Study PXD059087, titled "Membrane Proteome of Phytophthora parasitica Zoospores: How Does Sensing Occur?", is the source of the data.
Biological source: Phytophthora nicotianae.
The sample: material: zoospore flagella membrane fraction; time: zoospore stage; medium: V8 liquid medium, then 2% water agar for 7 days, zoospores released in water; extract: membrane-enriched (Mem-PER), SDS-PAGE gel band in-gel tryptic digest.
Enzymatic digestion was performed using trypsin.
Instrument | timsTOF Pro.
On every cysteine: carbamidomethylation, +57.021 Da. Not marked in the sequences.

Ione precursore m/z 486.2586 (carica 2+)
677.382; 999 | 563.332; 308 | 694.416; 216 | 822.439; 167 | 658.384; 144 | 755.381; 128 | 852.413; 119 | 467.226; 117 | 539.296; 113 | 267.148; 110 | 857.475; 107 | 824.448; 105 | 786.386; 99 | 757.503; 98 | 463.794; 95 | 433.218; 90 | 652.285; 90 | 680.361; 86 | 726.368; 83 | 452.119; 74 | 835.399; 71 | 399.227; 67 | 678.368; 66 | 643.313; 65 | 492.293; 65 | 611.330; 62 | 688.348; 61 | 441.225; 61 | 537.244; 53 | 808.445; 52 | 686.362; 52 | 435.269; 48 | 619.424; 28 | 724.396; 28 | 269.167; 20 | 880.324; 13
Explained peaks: y3 435.269, y4 492.293, y5 563.332, y6 677.382, y7 824.448, b5 537.244, a2 267.148
Potential peptides:
* FFNAGLFR	99%
Calculated mass: 970.5025 Da
Precursor error: +0.2 ppm
Bonds covered: 5 of 7
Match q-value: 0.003
Cleavage: one end was not made by the enzyme
Stretches of unproven order: L6-R8